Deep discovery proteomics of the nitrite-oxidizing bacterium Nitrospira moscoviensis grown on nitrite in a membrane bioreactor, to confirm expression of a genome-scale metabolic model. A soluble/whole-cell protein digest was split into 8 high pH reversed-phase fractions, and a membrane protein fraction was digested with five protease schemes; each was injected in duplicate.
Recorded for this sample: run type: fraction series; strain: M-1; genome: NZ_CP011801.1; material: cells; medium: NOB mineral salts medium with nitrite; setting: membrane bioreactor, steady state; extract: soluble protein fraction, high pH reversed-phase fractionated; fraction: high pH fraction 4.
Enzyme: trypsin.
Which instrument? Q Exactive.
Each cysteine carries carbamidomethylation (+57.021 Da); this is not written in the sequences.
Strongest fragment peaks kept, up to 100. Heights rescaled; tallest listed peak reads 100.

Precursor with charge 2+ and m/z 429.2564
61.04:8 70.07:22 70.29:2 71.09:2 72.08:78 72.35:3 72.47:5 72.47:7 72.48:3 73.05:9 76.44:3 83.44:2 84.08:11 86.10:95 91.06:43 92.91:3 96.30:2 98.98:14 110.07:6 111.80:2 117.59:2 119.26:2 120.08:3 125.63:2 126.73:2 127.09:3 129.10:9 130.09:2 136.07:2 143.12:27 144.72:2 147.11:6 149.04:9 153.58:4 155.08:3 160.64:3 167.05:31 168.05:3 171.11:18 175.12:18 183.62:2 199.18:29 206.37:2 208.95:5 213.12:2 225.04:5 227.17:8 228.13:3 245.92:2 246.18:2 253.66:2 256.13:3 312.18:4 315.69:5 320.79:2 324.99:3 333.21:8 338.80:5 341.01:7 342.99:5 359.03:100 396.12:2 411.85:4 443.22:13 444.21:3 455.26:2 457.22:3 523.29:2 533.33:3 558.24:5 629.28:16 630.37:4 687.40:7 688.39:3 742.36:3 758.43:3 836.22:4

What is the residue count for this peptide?
9 residues.

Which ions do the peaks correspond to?
147.11 -> y1, 246.18 -> y2, 333.21 -> y3, 533.33 -> y5, 630.37 -> y6, 315.69 -> y6^2+, 687.40 -> y7, 758.43 -> y8, 171.11 -> b2, 228.13 -> b3, 129.10 -> y1-18, 130.09 -> y1-17, 143.12 -> a2, 256.13 -> internal GPT, 70.07 -> imm(P), 72.08 -> imm(V), 84.08 -> imm(K-17)

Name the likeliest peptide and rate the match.
VAGPTVSVK [firm, 99%]
Probable second peptide in the scan: LLADMHR (2+, m/z 428.23): 175.12 -> y1, 227.17 -> b2, 312.18 -> y2, 443.22 -> y3, 558.24 -> y4, 629.28 -> y5, 742.36 -> y6